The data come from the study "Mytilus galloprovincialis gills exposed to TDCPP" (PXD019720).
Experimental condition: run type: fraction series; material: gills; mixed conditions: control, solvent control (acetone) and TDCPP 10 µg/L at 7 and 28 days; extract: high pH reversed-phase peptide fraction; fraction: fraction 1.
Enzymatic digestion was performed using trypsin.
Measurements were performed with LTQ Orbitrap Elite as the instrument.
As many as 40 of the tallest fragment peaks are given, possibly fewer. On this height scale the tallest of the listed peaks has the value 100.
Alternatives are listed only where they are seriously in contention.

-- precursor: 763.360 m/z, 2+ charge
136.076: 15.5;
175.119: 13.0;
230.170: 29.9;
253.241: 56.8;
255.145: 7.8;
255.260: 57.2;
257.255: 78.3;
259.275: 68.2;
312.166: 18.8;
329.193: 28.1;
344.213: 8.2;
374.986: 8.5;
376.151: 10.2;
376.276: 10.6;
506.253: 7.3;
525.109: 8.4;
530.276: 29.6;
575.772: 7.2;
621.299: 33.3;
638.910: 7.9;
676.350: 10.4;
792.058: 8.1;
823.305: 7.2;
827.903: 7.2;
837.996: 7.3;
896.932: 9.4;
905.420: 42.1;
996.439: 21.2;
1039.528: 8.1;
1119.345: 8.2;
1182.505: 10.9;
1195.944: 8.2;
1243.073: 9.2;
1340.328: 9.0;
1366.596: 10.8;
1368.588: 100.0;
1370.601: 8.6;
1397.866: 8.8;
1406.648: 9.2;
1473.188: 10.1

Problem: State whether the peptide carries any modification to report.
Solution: Yes. Modification(s): a TMT 6/10/11-plex tag on the N-terminus.

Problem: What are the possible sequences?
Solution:
* (tmt)-NGEPYDYEGPR (confidence 99%)

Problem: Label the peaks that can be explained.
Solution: 136.08 (imm Y) | 175.12 (y1) | 230.17 (whole tag) | 255.15 (y2-NH3) | 312.17 (y3-NH3) | 329.19 (y3) | 344.21 (b1) | 376.15 (internal-PYD) | 530.28 (b3) | 621.30 (y5) | 905.42 (b6) | 996.44 (y8) | 1182.51 (y10)

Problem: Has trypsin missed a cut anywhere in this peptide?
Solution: No site was missed.